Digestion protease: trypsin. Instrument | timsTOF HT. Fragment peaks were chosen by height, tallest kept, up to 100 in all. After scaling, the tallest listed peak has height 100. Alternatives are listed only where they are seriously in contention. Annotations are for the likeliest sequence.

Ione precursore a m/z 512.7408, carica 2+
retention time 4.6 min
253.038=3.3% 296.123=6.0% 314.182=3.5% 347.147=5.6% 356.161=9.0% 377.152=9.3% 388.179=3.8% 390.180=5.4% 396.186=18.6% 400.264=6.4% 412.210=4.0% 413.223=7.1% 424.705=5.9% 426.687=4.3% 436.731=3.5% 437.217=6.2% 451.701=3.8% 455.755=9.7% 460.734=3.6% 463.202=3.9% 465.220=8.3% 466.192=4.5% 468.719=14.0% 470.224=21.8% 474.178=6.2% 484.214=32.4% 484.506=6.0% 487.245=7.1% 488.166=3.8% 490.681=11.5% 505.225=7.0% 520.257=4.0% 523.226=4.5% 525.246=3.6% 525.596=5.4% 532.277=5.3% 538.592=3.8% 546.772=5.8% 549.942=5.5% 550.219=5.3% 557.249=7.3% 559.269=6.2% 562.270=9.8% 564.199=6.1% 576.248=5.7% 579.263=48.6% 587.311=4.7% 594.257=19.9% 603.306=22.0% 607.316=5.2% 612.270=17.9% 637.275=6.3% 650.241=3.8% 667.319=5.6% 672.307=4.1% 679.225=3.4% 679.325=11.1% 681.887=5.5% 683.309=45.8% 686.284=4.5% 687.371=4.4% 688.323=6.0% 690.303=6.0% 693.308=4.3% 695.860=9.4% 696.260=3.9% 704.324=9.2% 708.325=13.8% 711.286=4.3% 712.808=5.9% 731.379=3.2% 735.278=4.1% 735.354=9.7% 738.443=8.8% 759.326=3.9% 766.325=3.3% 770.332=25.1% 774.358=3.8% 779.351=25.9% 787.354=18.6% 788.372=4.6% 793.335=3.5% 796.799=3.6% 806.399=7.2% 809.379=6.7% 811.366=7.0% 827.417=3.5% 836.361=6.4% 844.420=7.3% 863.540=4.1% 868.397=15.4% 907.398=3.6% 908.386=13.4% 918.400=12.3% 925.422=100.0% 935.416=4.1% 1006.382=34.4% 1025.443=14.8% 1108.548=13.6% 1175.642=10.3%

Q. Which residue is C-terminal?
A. Alanine (A).

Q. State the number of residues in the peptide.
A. Peptide length = 12 residues.

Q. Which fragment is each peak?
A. 484.214 y5; 612.270 y7 +GA; 683.309 y8 +A; 811.366 y9 +Q; 868.397 y10 +G; 925.422 y11 +G; 463.202 y11^2+; 735.354 b9; 806.399 b10 +A; 935.416 b11 +E; 594.257 y7-H2O; 907.398 y11-H2O; 908.386 y11-NH3; 396.186 b5-NH3; 788.372 b10-H2O; 918.400 b11-NH3

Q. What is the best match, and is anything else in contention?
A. VGGQAGAHGAEA - secure

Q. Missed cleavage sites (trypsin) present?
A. Count: 0.

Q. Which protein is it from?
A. Hemoglobin subunit alpha (HBA, P01965), residues 17 to 28; number of other genes with the same peptide: 1.